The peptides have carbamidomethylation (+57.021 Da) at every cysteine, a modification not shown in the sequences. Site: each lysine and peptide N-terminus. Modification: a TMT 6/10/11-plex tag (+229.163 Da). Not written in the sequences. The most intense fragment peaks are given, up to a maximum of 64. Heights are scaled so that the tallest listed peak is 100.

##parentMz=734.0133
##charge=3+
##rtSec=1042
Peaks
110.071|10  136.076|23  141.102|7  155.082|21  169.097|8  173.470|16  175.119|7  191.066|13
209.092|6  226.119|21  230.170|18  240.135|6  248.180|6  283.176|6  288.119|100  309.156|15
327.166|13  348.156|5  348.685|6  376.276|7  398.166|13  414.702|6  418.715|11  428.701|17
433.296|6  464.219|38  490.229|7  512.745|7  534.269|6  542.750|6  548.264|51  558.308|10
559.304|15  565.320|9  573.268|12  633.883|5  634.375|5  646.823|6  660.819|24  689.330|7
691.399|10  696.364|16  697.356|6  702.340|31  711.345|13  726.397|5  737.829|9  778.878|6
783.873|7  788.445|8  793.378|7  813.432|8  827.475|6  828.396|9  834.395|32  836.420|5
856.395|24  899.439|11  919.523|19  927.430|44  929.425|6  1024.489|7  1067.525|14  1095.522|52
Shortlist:
  SAGGGHCAPAPQTYTVQPGD	99%
Modifications: only the fixed ones
Chemical formula: C90[13C]4H143N26[15N]O32S
Monoisotopic mass: 2199.0218 Da
Matched intensity: 74%
Bonds covered: 10 of 19
Organism: Chaetomium thermophilum
Precursor neutral mass: 2199.018 Da
Assigned peaks:
110.07: immonium H
136.08: immonium Y
141.10: internal AP-CO
155.08: internal PG
169.10: internal AP
191.07: y2
226.12: internal PQ
230.17: tag ion
240.14: internal APA
288.12: y3
309.16: internal PQT-H2O
327.17: internal PQT
348.69: b6²⁺
398.17: y4-H2O
428.70: b7²⁺
464.22: b8²⁺
490.23: internal PQTY
512.75: b9²⁺
548.26: b10²⁺
559.30: b5
660.82: b12²⁺
696.36: b6
702.34: b13-H2O²⁺
711.35: b13²⁺
783.87: b14-H2O²⁺
828.40: a7
834.40: b15-H2O²⁺
856.40: b7
899.44: a8
927.43: b8
1024.49: b9
1067.53: a10
1095.52: b10

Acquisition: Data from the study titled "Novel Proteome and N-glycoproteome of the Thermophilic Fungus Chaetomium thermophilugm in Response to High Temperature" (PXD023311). The sample was obtained from Thermochaetoides thermophila. Experimental condition: strain: CGMCC 3.17990; material: mycelium; medium: CCM medium; time: 3 days growth; temperature: 30, 50 and 55 °C mixed in one TMT set; fraction: 4. Proteins were digested with trypsin. Instrument: Q Exactive Plus, HCD.